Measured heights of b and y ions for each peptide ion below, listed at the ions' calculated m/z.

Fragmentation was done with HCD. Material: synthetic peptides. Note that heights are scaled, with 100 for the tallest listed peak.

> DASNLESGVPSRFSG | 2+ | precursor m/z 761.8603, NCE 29
163.071 1 y2
187.071 9 b2
274.103 4 b3
310.140 1 y3
388.146 7 b4
447.227 1 y9^2+
501.230 15 b5
553.273 3 y5
630.273 3 b6
650.326 100 y6
717.305 1 b7
749.394 6 y7
774.326 3 b8
806.416 20 y8
873.395 4 b9
893.448 38 y9
1022.490 35 y10
1135.574 8 y11
1213.581 1 b12
1249.617 3 y12
1336.649 1 y13

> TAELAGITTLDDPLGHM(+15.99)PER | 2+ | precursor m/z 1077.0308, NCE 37
173.092 84 b2
175.119 24 y1
302.135 100 b3
401.214 46 y3
415.219 26 b4
486.256 8 b5
543.277 22 b6
548.250 13 y4
685.309 6 y5
742.330 8 y6
834.406 6 y15^2+
952.467 63 y8
1067.494 12 y9
1182.521 12 y10
1295.605 5 y11
1396.653 6 y12
1497.700 11 y13

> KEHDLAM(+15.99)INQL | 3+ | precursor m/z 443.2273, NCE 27
132.102 24 y1
198.106 1 b3^2+
255.619 4 b4^2+
258.145 1 b2
260.160 2 y2
312.161 7 b5^2+
347.680 16 b6^2+
374.203 1 y3
395.204 11 b3
421.197 100 b7^2+
477.739 31 b8^2+
510.231 9 b4
534.761 45 b9^2+
535.769 6 y9^2+
598.790 21 b10^2+
623.315 7 b5
694.352 11 b6
841.387 18 b7
954.471 4 b8
1068.514 3 b9